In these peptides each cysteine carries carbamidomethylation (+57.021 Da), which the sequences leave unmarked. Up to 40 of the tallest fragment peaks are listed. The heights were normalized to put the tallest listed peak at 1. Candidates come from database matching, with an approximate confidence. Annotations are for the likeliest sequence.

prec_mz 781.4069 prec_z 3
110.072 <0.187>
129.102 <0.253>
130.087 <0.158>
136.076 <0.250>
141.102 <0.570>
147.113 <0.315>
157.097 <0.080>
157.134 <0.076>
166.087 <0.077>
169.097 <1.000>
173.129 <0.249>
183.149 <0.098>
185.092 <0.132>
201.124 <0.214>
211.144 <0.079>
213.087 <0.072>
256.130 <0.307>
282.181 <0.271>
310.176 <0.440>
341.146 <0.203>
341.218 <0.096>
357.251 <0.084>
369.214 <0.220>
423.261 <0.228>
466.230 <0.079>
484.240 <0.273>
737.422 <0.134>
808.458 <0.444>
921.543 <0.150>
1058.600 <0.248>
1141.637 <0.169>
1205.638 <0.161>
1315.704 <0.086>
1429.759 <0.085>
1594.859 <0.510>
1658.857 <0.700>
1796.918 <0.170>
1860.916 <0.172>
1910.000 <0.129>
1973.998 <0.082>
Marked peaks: y1 +K = 147.113, y2 +Y = 310.176, y3 +L = 423.261, y7 = 737.422, y8 +A = 808.458, y9 +I = 921.543, y10 +H = 1058.600, y11 +M(ox) = 1205.638, y15 = 1658.857, y17 +SD = 1860.916, y18 +L = 1973.998, b2 +IS = 201.124, b4 +PA = 369.214, y1-H2O = 129.102, y1-NH3 = 130.087, y11-CH4SO = 1141.637, y13-NH3 = 1429.759, y15-CH4SO = 1594.859, y17-CH4SO = 1796.918, y18-CH4SO = 1910.000, a2 = 173.129, a4 = 341.218, internal-PA-CO = 141.102, internal-GV = 157.097, internal-PA = 169.097, internal-SP = 185.092, internal-DP = 213.087, internal-SPA = 256.130, internal-PAL = 282.181, internal-PDQ = 341.146, internal-PALSD = 484.240, Imm-H = 110.072, Imm-Y = 136.076
Top hit: ISPALSDPDQIM(ox)HIAGTGVLYK, 99%
Modified residues: oxidation on M12
Theoretical neutral mass: 2341.1988 Da
Mass error: +0.0 ppm
Matched intensity: 94%
Bonds covered: 12 of 21

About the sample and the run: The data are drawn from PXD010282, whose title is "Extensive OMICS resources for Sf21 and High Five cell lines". Species listed for the study: Spodoptera frugiperda and Trichoplusia ni. Conditions of this sample: strain: Sf21; material: cells; extract: tryptic peptides, high pH reversed-phase prefractionated; method: MaxQuant Andromeda peak list, HCD FTMS. The proteins were cleaved with trypsin. Fragment peaks have been charge-reduced to 1+ wherever their charge could be determined.